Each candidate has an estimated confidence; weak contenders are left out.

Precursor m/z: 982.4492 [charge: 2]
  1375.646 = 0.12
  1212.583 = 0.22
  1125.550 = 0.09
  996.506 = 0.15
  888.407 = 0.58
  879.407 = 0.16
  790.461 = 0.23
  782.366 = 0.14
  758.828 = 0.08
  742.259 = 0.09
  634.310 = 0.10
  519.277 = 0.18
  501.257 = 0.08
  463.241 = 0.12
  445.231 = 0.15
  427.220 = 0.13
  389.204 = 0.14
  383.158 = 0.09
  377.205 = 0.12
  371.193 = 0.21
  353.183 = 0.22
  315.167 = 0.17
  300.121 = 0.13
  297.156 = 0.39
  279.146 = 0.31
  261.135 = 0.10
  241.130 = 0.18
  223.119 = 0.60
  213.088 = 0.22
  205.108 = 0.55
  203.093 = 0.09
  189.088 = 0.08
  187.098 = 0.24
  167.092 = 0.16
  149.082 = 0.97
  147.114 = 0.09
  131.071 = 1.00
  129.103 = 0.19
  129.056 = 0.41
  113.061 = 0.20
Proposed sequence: STPDSTYSESFKDAATEK
Estimated confidence: confident, 99%
Modifications: none
Chemical formula: C83H126N20O35
Calculated monoisotopic mass: 1962.8694 Da
Precursor error: +7.3 ppm
Intensity explained: 28%
Bond coverage: 11 of 17
From protein: Grainyhead-like protein 2 homolog (GRHL2, Q6ISB3)
Species: Homo sapiens
Measured neutral mass: 1962.884 Da
Order taken from the database: S1-T2, P3-D4, S5-T6, S10-K12, T16-E17
Peak annotations: 129.103 -> y1-H2O; 147.114 -> y1; 189.088 -> b2; 300.121 -> internal PDS; 315.167 -> internal KDA; 377.205 -> y3; 383.158 -> b4-H2O; 519.277 -> y5; 634.310 -> y6; 758.828 -> b14^2; 782.366 -> y14^2; 879.407 -> y16-H2O^2; 888.407 -> y16^2; 996.506 -> y9; 1125.550 -> y10; 1212.583 -> y11; 1375.646 -> y12

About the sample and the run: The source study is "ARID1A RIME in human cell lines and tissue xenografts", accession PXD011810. The sample derives from Homo sapiens. The sample: treatment: BRG1 immunoprecipitation; extract: chromatin-bound proteins (RIME); method: Q Exactive HF, data-dependent MS2, label-free. Proteins were proteolysed with trypsin. MS/MS fragmentation: HCD.